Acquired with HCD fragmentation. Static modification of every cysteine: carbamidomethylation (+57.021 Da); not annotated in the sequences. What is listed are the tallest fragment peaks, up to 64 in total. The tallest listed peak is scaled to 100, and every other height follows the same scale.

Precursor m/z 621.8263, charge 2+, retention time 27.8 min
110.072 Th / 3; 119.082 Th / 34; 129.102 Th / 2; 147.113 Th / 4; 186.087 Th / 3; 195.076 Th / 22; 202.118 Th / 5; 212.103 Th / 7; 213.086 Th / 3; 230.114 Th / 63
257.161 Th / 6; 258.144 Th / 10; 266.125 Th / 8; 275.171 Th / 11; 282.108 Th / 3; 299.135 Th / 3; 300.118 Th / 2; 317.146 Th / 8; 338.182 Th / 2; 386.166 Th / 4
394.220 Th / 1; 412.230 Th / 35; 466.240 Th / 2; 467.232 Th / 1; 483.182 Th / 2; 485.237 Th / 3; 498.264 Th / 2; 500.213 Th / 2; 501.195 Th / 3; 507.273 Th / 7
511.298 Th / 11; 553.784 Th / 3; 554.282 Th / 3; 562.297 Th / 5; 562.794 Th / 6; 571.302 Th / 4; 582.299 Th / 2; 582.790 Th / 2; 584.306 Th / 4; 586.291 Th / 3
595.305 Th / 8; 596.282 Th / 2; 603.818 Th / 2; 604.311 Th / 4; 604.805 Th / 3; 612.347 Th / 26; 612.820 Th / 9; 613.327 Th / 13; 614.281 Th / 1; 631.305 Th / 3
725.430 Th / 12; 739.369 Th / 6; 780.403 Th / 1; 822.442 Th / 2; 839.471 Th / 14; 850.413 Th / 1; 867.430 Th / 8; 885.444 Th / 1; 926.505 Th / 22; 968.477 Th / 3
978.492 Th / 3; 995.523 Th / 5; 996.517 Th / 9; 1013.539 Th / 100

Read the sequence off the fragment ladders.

From precursor m/z 621.8263 and charge 2+, the neutral mass comes to 1241.638 Da.

For the y series, read from the C-terminus and start from water plus a proton (19.018):
y1 147.113: +128.095 = K
y2 275.171: +128.058 = Q
y3 412.230: +137.059 = H
y4 511.298: +99.068 = V
y5 612.347: +101.049 = T
y6 725.430: +113.083 = L/I
y7 839.471: +114.041 = N
y8 926.505: +87.034 = S
y9 1013.539: +87.034 = S
Gap from the last y ion to MH+: 229.11 = a gap consistent with Q + T

b series (read from the N-terminus; start 1.007, a proton):
b2 230.114: +229.107 = a gap consistent with Q + T
b3 317.146: +87.032 = S
b? 631.305: +314.159 = a gap consistent with K + W
b? 968.477: +337.172 = a gap, left open
MH+ minus water minus the last b ion: 256.16 = a gap consistent with K + Q

These steps get as far as (229.107 Da)SSNLTVHQK, leaving the gaps open. Read L as L or I.

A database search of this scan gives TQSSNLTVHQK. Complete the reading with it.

- TQ: calculated 229.106, observed 229.107
Whole peptide: calculated 1241.636 Da, measured 1241.638.

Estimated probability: 0.99
Annotated peaks: 1013.54 (y9), 230.11 (b2), 412.23 (y3), 612.35 (y5), 926.51 (y8), 839.47 (y7), 613.33 (parent-H2O++ M+1), 725.43 (y6), 275.17 (y2), 511.30 (y4), 258.14 (y2-NH3), 612.82 (parent-H2O++), 996.52 (y9-NH3), 317.15 (b3), 266.13 (internal HQ), 507.27 (y9++), 212.10 (b2-H2O), 562.79 (y10-NH3++), 257.16 (y2-H2O), 562.30 (y10-H2O++), 995.52 (y9-H2O), 202.12 (a2), 571.30 (y10++), 147.11 (y1), 386.17 (b4-H2O), 213.09 (b2-NH3), 631.31 (b6), 501.20 (b5-NH3), 968.48 (b9), 110.07 (H immonium), 299.14 (b3-H2O), 822.44 (y7-NH3), 498.26 (y9-H2O++), 129.10 (y1-H2O), 466.24 (internal TVHQ), 300.12 (b3-NH3), 338.18 (internal TVH), 500.21 (b5-H2O), 394.22 (y3-H2O), 614.28 (b6-NH3)